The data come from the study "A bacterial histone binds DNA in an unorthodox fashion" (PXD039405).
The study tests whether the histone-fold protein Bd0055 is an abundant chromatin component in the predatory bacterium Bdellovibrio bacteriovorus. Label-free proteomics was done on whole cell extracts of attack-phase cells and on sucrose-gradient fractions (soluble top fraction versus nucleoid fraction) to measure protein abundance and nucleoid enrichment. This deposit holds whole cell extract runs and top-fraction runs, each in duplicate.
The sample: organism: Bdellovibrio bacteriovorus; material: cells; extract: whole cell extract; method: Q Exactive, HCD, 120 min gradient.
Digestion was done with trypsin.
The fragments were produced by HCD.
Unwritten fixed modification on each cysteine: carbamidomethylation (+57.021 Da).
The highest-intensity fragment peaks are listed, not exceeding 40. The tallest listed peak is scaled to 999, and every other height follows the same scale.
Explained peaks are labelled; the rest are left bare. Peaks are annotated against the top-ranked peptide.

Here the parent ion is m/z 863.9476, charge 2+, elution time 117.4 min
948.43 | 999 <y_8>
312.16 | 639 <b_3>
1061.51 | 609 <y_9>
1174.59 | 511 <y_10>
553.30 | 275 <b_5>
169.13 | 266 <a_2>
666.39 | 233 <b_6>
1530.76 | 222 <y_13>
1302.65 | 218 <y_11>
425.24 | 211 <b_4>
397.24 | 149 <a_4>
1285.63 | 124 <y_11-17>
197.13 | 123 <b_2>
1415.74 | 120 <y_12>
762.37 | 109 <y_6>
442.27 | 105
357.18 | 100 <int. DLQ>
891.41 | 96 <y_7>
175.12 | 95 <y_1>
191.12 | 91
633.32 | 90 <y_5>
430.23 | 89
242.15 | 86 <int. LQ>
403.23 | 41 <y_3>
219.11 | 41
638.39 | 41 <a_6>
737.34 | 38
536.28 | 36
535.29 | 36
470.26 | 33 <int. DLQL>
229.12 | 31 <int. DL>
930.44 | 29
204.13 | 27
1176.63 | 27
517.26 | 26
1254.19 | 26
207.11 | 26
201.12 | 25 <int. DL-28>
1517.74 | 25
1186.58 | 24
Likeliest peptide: PVDLQLIGEETEVER
Chance of being right: 99%
Competing matches: -
Monoisotopic mass: 1725.8785 Da
Bonds covered: 11 of 14
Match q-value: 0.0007
Stretches of unproven order: P1-V2, T11-E12, V13-E14